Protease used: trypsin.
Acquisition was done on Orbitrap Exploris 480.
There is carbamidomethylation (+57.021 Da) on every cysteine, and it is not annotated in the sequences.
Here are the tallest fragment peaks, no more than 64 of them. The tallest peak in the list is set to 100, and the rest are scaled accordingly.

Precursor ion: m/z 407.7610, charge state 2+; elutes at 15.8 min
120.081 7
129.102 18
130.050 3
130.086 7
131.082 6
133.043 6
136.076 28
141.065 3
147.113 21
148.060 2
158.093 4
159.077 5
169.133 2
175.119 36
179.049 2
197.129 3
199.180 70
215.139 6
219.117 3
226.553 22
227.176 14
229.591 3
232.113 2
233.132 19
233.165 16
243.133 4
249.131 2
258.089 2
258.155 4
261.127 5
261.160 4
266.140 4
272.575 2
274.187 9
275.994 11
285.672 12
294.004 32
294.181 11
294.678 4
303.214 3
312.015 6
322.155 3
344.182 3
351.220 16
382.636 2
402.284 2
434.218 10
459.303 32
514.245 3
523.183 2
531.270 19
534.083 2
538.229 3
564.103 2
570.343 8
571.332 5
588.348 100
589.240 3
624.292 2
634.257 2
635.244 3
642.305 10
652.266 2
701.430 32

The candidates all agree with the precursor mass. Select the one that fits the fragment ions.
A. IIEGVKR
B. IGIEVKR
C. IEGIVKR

Answer: A
For the b and y ions, the match counts are 9 for A, 5 for B and 6 for C.

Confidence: 0.99
Ions assigned: [(588.348, "y5"), (199.180, "a2"), (175.119, "y1"), (459.303, "y4"), (701.430, "y6"), (351.220, "y6^2+"), (227.176, "b2"), (285.672, "y5-H2O^2+"), (570.343, "y5-H2O"), (215.139, "int IE-CO"), (294.678, "y5^2+"), (243.133, "int IE"), (158.093, "y1-NH3"), (303.214, "y2"), (402.284, "y3")]